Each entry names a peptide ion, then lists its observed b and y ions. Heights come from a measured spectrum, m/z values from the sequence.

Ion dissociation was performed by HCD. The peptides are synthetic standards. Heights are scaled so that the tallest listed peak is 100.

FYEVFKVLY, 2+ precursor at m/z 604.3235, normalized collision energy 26
182.081: 44 (y1),
295.165: 17 (y2),
311.139: 68 (b2),
394.234: 2 (y3),
407.710: 1 (b6++),
440.182: 42 (b3),
457.245: 3 (b7++),
513.787: 3 (b8++),
522.329: 14 (y4),
530.789: 8 (y8++),
539.250: 13 (b4),
669.397: 45 (y5),
686.318: 6 (b5),
768.465: 41 (y6),
814.413: 6 (b6),
897.508: 100 (y7),
913.482: 39 (b7),
1026.566: 35 (b8),
1060.571: 15 (y8)

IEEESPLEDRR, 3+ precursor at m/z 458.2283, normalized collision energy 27
166.114: 2 (y2++),
175.119: 3 (y1),
243.134: 15 (b2),
331.220: 11 (y2),
393.217: 5 (y6++),
436.733: 15 (y7++),
446.247: 1 (y3),
501.254: 17 (y8++),
565.775: 100 (y9++),
630.297: 99 (y10++)

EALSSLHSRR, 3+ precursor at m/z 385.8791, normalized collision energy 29
175.119: 8 (y1),
201.087: 2 (b2),
278.159: 6 (y4++),
334.701: 6 (y5++),
378.217: 26 (y6++),
418.252: 2 (y3),
421.733: 100 (y7++),
478.275: 32 (y8++),
513.794: 5 (y9++),
555.311: 2 (y4)

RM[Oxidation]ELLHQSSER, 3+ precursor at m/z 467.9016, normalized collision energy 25
175.119: 12 (y1),
372.175: 62 (y6++),
398.710: 62 (b6++),
462.740: 50 (b7++),
478.226: 75 (y4),
546.270: 12 (b4),
606.284: 100 (y5),
614.293: 12 (b10++),
659.354: 75 (b5),
743.343: 12 (y6)

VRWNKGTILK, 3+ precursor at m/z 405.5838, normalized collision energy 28
147.113: 100 (y1),
187.144: 9 (y3++),
256.177: 25 (b2),
260.197: 40 (y2),
330.226: 8 (y6++),
371.211: 14 (b6++),
373.281: 16 (y3),
421.735: 25 (b7++),
442.256: 14 (b3),
474.329: 17 (y4),
478.277: 39 (b8++),
531.350: 84 (y5),
534.819: 19 (b9++),
556.299: 51 (b4),
558.338: 7 (y9++),
659.445: 6 (y6),
684.394: 24 (b5),
741.415: 7 (b6),
842.463: 6 (b7),
955.547: 10 (b8)

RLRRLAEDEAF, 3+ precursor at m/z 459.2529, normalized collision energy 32
166.086: 68 (y1),
237.123: 8 (y2),
291.701: 2 (b4++),
383.762: 2 (b6++),
448.283: 12 (b7++),
505.796: 100 (b8++),
570.318: 31 (b9++),
605.836: 19 (b10++)

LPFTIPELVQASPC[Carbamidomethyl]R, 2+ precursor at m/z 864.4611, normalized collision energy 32
211.144: 7 (b2),
358.213: 4 (b3),
432.202: 4 (y3),
459.260: 18 (b4),
519.234: 3 (y4),
572.344: 5 (b5),
578.793: 4 (y10++),
590.271: 3 (y5),
718.330: 5 (y6),
817.398: 4 (y7),
930.483: 4 (y8),
1059.525: 3 (y9),
1156.578: 100 (y10),
1269.662: 6 (y11),
1370.710: 7 (y12),
1517.778: 3 (y13)

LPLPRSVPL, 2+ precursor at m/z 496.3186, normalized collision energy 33
132.102: 5 (y1),
211.144: 32 (b2),
229.155: 67 (y2),
324.228: 3 (b3),
334.708: 2 (y6++),
382.245: 4 (b7++),
439.777: 13 (y8++),
571.356: 1 (y5),
664.414: 7 (b6),
668.409: 100 (y6),
763.482: 31 (b7),
781.493: 35 (y7),
878.546: 34 (y8)

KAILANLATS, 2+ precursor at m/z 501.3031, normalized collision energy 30
106.050: 23 (y1),
200.139: 9 (b2),
207.098: 100 (y2),
278.135: 3 (y3),
306.197: 6 (b6++),
313.223: 15 (b3),
362.739: 20 (b7++),
391.219: 2 (y4),
398.258: 5 (b8++),
426.307: 17 (b4),
448.782: 21 (b9++),
497.345: 21 (b5),
611.388: 69 (b6),
724.472: 69 (b7),
795.509: 87 (b8),
896.556: 12 (b9)